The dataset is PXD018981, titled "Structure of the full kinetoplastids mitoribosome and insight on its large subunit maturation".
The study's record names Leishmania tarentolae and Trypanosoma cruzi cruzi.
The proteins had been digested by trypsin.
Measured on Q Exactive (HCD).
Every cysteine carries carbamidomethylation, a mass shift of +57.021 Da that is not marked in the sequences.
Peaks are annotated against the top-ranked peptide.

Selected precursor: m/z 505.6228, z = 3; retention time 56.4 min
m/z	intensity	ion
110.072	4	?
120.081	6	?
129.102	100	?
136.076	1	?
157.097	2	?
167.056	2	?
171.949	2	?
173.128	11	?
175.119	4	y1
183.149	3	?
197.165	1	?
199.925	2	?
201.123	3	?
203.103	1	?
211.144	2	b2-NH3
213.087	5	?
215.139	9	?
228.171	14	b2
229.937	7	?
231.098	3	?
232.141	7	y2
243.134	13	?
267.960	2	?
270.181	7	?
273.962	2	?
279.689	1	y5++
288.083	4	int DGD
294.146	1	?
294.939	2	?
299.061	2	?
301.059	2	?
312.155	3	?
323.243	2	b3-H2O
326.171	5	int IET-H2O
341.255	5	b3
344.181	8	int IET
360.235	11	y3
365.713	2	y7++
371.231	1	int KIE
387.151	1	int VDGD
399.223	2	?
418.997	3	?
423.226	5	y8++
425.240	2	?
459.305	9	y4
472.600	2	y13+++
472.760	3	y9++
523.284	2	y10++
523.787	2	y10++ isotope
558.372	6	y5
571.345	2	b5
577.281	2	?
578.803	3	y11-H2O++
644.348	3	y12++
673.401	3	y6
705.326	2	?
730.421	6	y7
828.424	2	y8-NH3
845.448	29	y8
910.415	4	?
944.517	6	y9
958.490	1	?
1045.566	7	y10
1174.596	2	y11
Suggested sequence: VKIETVDGDVVKGR (confidence 99%)
Elemental formula: C65H115N19O22
Calculated mass: 1513.8464 Da
Mass error: +0.1 ppm
Bonds covered: 13 of 13
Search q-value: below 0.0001
Protein match: Uncharacterized protein (LtaPh_2005600, A0A640KEI6)
Location: 37-50
Species: Leishmania tarentolae
Precursor neutral mass: 1513.847 Da
Order taken from the database: none